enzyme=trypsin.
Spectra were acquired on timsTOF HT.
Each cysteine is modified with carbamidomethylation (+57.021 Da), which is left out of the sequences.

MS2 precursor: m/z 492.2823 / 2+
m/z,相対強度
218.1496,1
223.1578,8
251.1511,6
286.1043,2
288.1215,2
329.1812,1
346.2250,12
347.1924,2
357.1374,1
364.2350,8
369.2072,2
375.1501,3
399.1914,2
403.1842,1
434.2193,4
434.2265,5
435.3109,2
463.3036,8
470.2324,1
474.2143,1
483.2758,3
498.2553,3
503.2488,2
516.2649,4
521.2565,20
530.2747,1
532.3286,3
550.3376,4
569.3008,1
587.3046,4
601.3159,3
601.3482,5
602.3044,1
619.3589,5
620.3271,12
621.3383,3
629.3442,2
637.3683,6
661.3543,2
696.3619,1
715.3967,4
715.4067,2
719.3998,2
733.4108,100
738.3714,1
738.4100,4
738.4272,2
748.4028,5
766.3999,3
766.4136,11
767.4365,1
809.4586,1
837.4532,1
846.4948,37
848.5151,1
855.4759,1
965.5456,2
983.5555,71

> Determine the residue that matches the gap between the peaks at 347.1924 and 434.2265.
Here the gap is 87.0341, a match for serine (S) with its residue mass of 87.0320.

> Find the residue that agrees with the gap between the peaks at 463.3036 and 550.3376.
For a gap of 87.0340, the match is serine (S), with residue mass 87.0320.

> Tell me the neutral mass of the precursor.
982.550 Da. Working: subtract the proton mass 1.00728 from the m/z, then multiply by 2.

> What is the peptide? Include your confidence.
HILVSSEAK, probability 99%

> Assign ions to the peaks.
218.1496 y2; 223.1578 a2; 251.1511 b2; 288.1215 int SEA; 329.1812 y3-H2O; 346.2250 b3-H2O; 347.1924 y3; 364.2350 b3; 375.1501 int SSEA; 403.1842 int VSSE; 434.2265 y4; 435.3109 a4; 463.3036 b4; 483.2758 precursor-H2O^2; 503.2488 y5-H2O; 521.2565 y5; 532.3286 b5-H2O; 550.3376 b5; 619.3589 b6-H2O; 620.3271 y6; 637.3683 b6; 715.3967 y7-H2O; 733.4108 y7; 748.4028 b7-H2O; 766.4136 b7; 809.4586 a8; 837.4532 b8; 846.4948 y8; 983.5555 precursor

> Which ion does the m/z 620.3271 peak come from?
Ion: y6. m/z: 620.3271. Corresponds to the last 6 residues (VSSEAK), charge 1+.

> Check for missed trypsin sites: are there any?
No missed sites.

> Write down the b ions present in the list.
b2, b3, b4, b5, b6, b7 and b8.